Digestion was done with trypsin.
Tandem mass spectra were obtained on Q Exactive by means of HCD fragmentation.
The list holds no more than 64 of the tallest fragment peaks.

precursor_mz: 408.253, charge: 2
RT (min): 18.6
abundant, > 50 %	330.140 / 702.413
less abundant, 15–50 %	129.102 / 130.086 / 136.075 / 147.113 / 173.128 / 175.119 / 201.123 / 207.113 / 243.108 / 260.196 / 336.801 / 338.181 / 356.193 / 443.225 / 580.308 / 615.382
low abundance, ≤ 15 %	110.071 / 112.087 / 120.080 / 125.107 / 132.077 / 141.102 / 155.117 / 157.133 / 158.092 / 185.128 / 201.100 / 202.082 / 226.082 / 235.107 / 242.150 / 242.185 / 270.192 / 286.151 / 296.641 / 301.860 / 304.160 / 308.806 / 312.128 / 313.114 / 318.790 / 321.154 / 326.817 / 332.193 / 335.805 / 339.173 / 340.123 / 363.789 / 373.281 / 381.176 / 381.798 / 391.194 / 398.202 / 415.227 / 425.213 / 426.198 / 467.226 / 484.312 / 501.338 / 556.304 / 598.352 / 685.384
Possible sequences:
#1 LSNQIIK 98%
Mods: none
Molecular formula: C36H66N10O11
Monoisotopic mass: 814.4913 Da
Intensity explained: 58%
Bond coverage: 6 of 6
Neutral mass: 814.491 Da
Interpreted peaks: 129.102 -> y1-H2O | 130.086 -> y1-NH3 | 147.113 -> y1 | 173.128 -> a2 | 201.123 -> b2 | 202.082 -> internal-SN | 242.150 -> internal-QI | 242.185 -> y2-H2O | 243.108 -> internal-NQ | 260.196 -> y2 | 312.128 -> internal-SNQ-H2O | 330.140 -> internal-SNQ | 356.193 -> internal-NQI | 373.281 -> y3 | 415.227 -> a4 | 425.213 -> b4-H2O | 426.198 -> b4-NH3 | 443.225 -> b4 | 484.312 -> y4-NH3 | 501.338 -> y4 | 556.304 -> b5 | 598.352 -> y5-NH3 | 615.382 -> y5 | 685.384 -> y6-NH3 | 702.413 -> y6